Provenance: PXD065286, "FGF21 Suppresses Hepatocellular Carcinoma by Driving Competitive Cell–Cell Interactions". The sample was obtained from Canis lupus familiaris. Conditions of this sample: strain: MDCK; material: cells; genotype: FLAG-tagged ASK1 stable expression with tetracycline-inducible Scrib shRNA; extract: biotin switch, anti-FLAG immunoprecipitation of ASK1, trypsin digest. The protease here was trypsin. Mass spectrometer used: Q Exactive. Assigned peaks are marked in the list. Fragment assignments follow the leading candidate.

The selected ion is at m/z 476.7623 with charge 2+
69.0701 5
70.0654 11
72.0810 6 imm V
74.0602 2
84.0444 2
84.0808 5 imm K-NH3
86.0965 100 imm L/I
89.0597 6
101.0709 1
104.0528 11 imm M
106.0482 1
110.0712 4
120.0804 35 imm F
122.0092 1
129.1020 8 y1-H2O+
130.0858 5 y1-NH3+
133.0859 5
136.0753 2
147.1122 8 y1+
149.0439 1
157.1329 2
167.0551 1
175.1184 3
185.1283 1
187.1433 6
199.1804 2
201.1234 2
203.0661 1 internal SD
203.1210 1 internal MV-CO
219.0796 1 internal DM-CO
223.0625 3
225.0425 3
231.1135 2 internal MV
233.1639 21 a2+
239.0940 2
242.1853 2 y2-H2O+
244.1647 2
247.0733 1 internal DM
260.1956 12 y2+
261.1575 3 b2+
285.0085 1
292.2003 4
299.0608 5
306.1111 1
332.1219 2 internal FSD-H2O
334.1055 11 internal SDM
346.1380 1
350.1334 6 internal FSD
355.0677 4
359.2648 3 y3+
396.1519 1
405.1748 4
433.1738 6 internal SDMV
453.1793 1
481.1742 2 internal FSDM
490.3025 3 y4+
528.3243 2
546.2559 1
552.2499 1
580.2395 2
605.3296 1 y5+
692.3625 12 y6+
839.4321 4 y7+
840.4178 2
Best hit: IFSDMVLK (confidence 0.99)
Formula: C44H73N9O12S; Theoretical neutral mass: 951.5099 Da; Precursor error: +0.1 ppm; Intensity explained: 73%; Backbone bonds with an ion: 7 of 7; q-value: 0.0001; Order not fixed by the main ion series: none